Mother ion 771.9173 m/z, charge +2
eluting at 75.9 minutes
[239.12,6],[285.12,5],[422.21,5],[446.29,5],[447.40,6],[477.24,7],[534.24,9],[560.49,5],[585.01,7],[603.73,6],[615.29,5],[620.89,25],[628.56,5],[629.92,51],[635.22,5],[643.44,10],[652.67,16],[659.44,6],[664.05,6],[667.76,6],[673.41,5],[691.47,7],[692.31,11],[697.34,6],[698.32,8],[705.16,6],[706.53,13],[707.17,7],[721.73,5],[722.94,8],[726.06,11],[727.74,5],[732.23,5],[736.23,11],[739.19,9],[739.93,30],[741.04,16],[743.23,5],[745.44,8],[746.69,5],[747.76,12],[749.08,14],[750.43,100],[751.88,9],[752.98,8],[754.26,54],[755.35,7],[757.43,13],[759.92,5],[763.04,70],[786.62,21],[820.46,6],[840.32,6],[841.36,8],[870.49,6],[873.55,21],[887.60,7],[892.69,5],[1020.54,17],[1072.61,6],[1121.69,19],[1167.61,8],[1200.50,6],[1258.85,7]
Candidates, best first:
#1 FHHTFSPEIAK(+229.16) 0.99
Molecular formula: C70[13C]4H108N17[15N]O18
Error: +0.4 ppm
Bond coverage: 8 of 10
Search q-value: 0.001
Species: Mus musculus
Annotated peaks: 447.40 (y2), 560.49 (y3), 786.62 (y5), 873.55 (y6), 1020.54 (y7), 1121.69 (y8), 1258.85 (y9), 629.92 (y9++), 285.12 (b2), 422.21 (b3), 757.43 (b6), 1167.61 (b10), 620.89 (y9-H2O++), 763.04 (p-H2O++)

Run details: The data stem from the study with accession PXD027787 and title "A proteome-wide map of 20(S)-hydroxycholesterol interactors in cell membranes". organism=Mus musculus. The peptides result from digestion with trypsin. Fragmentation = CID. Fragment masses are of low resolution, good to about 0.5 m/z.